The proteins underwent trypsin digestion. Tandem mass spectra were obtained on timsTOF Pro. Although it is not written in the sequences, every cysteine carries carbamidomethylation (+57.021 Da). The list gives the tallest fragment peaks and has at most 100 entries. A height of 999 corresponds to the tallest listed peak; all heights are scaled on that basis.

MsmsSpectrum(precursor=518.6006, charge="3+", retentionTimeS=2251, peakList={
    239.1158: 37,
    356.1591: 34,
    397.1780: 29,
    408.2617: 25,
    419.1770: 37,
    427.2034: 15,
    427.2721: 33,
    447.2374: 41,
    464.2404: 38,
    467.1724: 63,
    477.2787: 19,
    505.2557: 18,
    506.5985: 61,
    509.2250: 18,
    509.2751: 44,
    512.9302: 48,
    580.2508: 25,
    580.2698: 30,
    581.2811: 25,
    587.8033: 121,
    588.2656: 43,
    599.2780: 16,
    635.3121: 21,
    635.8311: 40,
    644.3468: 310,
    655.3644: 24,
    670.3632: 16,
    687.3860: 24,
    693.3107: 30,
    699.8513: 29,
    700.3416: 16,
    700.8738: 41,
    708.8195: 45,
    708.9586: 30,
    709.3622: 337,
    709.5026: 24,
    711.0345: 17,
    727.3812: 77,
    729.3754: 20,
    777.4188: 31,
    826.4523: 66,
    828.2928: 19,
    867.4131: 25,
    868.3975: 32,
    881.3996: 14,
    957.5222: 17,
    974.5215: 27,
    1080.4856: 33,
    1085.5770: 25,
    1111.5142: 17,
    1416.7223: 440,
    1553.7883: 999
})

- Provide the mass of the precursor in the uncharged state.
  1552.780 Da, obtained as 3 × (m/z − 1.00728).

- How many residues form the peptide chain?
  It has 13 residues.

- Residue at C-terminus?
  R (arginine).

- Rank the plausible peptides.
  HEIEAMVGNELRR 99%

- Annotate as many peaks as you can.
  {"y5": 687.3860, "y8": 974.5215, "y10²⁺": 587.8033, "y11²⁺": 644.3468, "y12": 1416.7223, "b5": 580.2698, "b6²⁺": 356.1591, "b8": 867.4131, "y3-NH3": 427.2721, "y5-NH3": 670.3632, "y6-NH3": 727.3812, "y7-NH3": 826.4523, "y11-NH3²⁺": 635.8311, "y12-H2O²⁺": 699.8513, "y12-NH3²⁺": 700.3416, "b6-H2O": 693.3107, "a2": 239.1158, "p-NH3³⁺": 512.9302, "p": 1553.7883}

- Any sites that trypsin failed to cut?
  Missed after R12; count 1.

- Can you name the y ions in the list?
  y5, y8, y10, y11 and y12.

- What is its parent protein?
  TonB-linked outer membrane protein, SusC/RagA family (SAMN05444388_102201, A0A1M5IPM4), residues 586 to 598.

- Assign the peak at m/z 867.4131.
  m/z 867.4131 is labelled b8, which refers to the first 8 residues (HEIEAMVG), charge 1+.